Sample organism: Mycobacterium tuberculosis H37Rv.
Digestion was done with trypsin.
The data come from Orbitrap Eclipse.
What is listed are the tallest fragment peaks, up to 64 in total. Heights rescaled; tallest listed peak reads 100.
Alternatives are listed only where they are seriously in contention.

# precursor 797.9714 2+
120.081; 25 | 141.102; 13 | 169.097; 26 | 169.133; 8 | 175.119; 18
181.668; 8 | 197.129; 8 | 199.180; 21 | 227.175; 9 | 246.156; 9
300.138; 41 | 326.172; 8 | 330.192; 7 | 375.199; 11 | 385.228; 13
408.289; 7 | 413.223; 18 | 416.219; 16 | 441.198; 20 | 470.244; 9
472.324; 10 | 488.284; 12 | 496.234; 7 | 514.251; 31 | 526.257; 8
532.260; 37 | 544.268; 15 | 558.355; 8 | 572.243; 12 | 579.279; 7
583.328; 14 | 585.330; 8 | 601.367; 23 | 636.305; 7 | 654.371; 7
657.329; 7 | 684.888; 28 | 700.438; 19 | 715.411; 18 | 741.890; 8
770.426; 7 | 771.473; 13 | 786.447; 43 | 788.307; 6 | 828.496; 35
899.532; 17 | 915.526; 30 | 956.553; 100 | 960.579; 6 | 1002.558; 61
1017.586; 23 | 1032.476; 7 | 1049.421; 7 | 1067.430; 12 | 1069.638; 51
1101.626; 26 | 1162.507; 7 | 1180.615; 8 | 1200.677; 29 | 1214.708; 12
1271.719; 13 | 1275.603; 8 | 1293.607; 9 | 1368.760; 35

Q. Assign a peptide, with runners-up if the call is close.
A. IIPAMLGLANLIEAR (high)

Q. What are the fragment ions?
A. 175.119 y1, 199.180 a2, 227.175 b2, 246.156 y2, 300.138 internal PAM, 375.199 y3, 413.223 internal IPAM, 470.244 internal PAMLG, 488.284 y4, 583.328 internal PAMLGL, 601.367 y5, 684.888 y13^2+, 715.411 y6, 786.447 y7, 899.532 y8, 956.553 y9, 1069.638 y10, 1200.677 y11, 1271.719 y12, 1368.760 y13
Apparently also in the isolation window: GGFPDGC(cam)FQTLLVSSGAVEAILR (3+), giving 472.324 y4, 700.438 y6, 771.473 y7, 828.496 y8, 915.526 y9, 1002.558 y10, 1067.430 b10, 1101.626 y11, 1214.708 y12